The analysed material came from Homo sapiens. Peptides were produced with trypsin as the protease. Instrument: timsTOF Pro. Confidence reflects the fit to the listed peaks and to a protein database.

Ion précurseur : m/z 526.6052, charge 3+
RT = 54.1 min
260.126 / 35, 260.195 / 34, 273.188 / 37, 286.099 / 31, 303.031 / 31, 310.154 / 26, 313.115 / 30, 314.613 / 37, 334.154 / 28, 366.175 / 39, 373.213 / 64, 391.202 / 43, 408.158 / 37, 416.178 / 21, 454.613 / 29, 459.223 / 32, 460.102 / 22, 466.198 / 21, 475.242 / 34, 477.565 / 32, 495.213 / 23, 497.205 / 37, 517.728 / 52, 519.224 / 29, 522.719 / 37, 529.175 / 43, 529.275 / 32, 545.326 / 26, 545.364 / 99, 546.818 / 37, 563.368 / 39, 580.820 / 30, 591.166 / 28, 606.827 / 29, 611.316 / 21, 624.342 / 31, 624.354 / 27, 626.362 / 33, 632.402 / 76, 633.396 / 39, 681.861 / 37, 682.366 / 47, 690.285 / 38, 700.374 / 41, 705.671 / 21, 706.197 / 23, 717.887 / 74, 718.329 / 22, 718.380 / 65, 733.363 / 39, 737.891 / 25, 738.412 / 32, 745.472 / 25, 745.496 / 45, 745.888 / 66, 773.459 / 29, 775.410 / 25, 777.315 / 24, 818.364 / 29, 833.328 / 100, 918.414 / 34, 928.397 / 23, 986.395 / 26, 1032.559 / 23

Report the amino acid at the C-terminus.
The residue is lysine (K).

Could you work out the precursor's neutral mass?
1576.794 Da, i.e. (m/z − 1.00728) × 3.

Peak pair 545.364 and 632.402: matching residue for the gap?
It works out to 87.038, which fits serine (S) (residue mass 87.032).

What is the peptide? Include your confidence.
SGADSKGDDLSTAILK
Certainty: high

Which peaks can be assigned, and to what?
* 260.126 = int(STA)
* 260.195 = y2
* 273.188 = y5(2+)
* 313.115 = b4-H2O
* 408.158 = b9-H2O(2+)
* 416.178 = int(KGDD)
* 545.364 = y5
* 580.820 = y11(2+)
* 624.342 = y12(2+)
* 632.402 = y6
* 681.861 = y13(2+)
* 682.366 = y13(2+) 13C
* 745.472 = y7
* 745.888 = y15(2+)
* 833.328 = b9
* 928.397 = b10-H2O
* 1032.559 = y10